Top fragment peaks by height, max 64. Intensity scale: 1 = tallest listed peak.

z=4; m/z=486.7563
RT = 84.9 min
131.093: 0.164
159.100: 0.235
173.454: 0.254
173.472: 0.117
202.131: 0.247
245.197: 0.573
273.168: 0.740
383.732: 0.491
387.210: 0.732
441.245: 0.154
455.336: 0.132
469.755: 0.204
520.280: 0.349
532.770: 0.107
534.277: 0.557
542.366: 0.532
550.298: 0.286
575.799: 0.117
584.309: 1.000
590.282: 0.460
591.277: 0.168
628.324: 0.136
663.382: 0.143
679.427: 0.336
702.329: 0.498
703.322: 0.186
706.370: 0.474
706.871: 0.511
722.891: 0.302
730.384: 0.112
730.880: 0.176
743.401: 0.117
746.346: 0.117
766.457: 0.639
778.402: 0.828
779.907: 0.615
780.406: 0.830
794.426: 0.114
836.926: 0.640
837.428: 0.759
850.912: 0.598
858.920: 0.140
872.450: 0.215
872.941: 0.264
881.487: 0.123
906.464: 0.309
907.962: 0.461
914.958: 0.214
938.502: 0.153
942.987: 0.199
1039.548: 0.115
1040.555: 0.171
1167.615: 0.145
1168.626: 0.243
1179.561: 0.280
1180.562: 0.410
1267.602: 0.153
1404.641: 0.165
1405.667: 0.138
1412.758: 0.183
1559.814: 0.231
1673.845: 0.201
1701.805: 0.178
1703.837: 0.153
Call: VKLPSHSDGTQMIFNAAK
Est. probability: 99%
Lower-ranked matches: n/a
Formula: C85H138N24O26S | Monoisotopic mass: 1942.9935 Da | Precursor mass error: +1.3 ppm | Explained intensity: 79% | Backbone bonds with an ion: 15 of 17 | Source protein: Protein unc-13 homolog A (Unc13a, Q4KUS2) | Residues: 1426-1443 | Taxon: Mus musculus | Precursor neutral mass: 1942.996 Da | Stretches of unproven order: L3-P4, M12-I13
Peak assignments:
131.093: 0.164 z1
159.100: 0.235 n/a
173.454: 0.254 n/a
173.472: 0.117 n/a
202.131: 0.247 z2
245.197: 0.573 c2
273.168: 0.740 z3
383.732: 0.491 c7^2
387.210: 0.732 z4
441.245: 0.154 c8^2
455.336: 0.132 c4
469.755: 0.204 c9^2
520.280: 0.349 c10^2
532.770: 0.107 z10^2
534.277: 0.557 z5
542.366: 0.532 c5
550.298: 0.286 y5
575.799: 0.117 n/a
584.309: 1.000 c11^2
590.282: 0.460 z11^2
591.277: 0.168 n/a
628.324: 0.136 n/a
663.382: 0.143 y6
679.427: 0.336 c6
702.329: 0.498 z13^2
703.322: 0.186 n/a
706.370: 0.474 c13^2
706.871: 0.511 c13^2 iso1
722.891: 0.302 n/a
730.384: 0.112 n/a
730.880: 0.176 n/a
743.401: 0.117 n/a
746.346: 0.117 n/a
766.457: 0.639 c7
778.402: 0.828 z7
779.907: 0.615 c14^2
780.406: 0.830 c14^2 iso1
794.426: 0.114 y7
836.926: 0.640 c15^2
837.428: 0.759 c15^2 iso1
850.912: 0.598 z16^2
858.920: 0.140 n/a
872.450: 0.215 c16^2
872.941: 0.264 n/a
881.487: 0.123 c8
906.464: 0.309 z8
907.962: 0.461 c17^2
914.958: 0.214 z17^2
938.502: 0.153 c9
942.987: 0.199 n/a
1039.548: 0.115 c10
1040.555: 0.171 n/a
1167.615: 0.145 c11
1168.626: 0.243 n/a
1179.561: 0.280 z11
1180.562: 0.410 z11+H
1267.602: 0.153 z12+H
1404.641: 0.165 n/a
1405.667: 0.138 n/a
1412.758: 0.183 n/a
1559.814: 0.231 n/a
1673.845: 0.201 n/a
1701.805: 0.178 n/a
1703.837: 0.153 n/a

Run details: Sample species: Mus musculus. Recorded for this sample: run type: fraction series; strain: C57BL/6; material: hippocampus; extract: synaptosome fraction; treatment: DSSO cross-linking; fraction: SCX fraction 19. Proteolysis was carried out with trypsin. For these measurements the instrument was LTQ Orbitrap Elite and fragmentation was done by ETD.